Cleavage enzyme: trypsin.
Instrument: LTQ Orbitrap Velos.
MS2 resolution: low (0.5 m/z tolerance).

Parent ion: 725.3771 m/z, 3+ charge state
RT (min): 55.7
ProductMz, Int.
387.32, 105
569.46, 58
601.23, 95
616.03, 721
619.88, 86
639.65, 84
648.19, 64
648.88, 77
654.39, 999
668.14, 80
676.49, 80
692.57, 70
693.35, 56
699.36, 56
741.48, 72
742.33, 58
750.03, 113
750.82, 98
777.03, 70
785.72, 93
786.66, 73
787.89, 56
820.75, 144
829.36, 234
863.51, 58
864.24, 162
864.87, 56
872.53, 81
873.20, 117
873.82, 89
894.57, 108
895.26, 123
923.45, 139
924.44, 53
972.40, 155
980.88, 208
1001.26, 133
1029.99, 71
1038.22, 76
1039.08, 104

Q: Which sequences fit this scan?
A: VDDTSSAFITPRPREDVLR
Confidence: almost certain, 99%
Also possible: none close

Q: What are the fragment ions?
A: 387.32 -> y3; 569.46 -> y9++; 616.03 -> y16+++; 619.88 -> y10++; 654.39 -> y17+++; 676.49 -> y11++; 692.57 -> y18+++; 750.03 -> y12++; 785.72 -> y13++; 829.36 -> y14++; 863.51 -> y15-H2O++; 872.53 -> y15++; 894.57 -> b16++; 923.45 -> y16++; 980.88 -> y17++; 1038.22 -> y18++

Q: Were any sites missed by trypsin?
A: 1 missed, following R14.